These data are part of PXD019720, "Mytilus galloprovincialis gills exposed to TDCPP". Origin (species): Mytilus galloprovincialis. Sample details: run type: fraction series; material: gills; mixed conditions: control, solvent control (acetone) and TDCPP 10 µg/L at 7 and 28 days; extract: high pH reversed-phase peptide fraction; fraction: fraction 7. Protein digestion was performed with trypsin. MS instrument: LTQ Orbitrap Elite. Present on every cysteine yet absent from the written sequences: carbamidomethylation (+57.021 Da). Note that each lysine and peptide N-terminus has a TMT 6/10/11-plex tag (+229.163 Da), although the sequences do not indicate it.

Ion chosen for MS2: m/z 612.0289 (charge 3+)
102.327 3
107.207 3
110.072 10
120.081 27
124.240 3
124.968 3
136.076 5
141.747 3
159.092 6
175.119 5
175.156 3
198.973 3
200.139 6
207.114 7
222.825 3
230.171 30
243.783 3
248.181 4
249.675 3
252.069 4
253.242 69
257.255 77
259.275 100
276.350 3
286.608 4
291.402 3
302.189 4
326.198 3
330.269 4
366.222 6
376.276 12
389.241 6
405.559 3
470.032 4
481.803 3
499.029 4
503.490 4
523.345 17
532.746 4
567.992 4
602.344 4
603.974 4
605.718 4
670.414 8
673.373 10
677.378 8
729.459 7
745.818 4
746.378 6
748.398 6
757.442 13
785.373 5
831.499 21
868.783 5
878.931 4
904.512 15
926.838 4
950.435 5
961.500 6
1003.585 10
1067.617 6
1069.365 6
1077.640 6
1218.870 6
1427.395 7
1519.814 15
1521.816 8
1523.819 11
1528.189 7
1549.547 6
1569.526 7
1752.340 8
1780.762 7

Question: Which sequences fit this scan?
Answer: KEDVFSFFK
Confidence: firm
Alternative assignments: none

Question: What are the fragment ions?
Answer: {"120.081": "immonium F", "230.171": "tag ion", "376.276": "y1+", "523.345": "y2+", "670.414": "y3+", "757.442": "y4+", "831.499": "b3+", "904.512": "y5+", "1003.585": "y6+", "1077.640": "b5+"}

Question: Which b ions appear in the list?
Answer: b3 and b5.

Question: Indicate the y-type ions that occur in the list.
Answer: y1, y2, y3, y4, y5 and y6.